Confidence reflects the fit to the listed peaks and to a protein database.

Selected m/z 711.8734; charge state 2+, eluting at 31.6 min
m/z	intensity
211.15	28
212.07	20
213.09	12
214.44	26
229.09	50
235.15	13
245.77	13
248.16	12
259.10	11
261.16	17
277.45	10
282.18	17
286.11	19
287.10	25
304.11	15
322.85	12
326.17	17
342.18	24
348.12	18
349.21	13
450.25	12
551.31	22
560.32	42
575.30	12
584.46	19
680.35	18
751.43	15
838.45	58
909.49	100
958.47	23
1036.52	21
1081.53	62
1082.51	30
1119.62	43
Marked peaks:
| m/z | ion |
|---|---|
| 248.16 | y2+ +TK |
| 349.21 | y3+ +T |
| 450.25 | y4+ +T |
| 551.31 | y5+ +T |
| 751.43 | y6+ +K[+72.0211] |
| 838.45 | y7+ +S |
| 909.49 | y8+ +A |
| 1119.62 | y10+ +PL |
| 560.32 | y10++ |
| 304.11 | b3+ +TSD |
| 286.11 | b3-H2O+ |
| 211.15 | internal-PL |
| 213.09 | internal-DP |
| 282.18 | internal-PLA |
| 326.17 | internal-DPL |
Peptide call: TSDPLASK[+72.0211]TTTTK - fair
Observed mass: 1421.732 Da

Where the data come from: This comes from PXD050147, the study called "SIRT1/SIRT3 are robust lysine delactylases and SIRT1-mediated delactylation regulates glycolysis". The sample under study is from Homo sapiens. Sample conditions: strain: HepG2; material: cells; health: hepatoblastoma; genotype: SIRT1 knockout; extract: lysine lactylation peptide enrichment (pan anti-Kla). The proteins underwent trypsin digestion. Data were collected with HCD fragmentation on Q Exactive HF.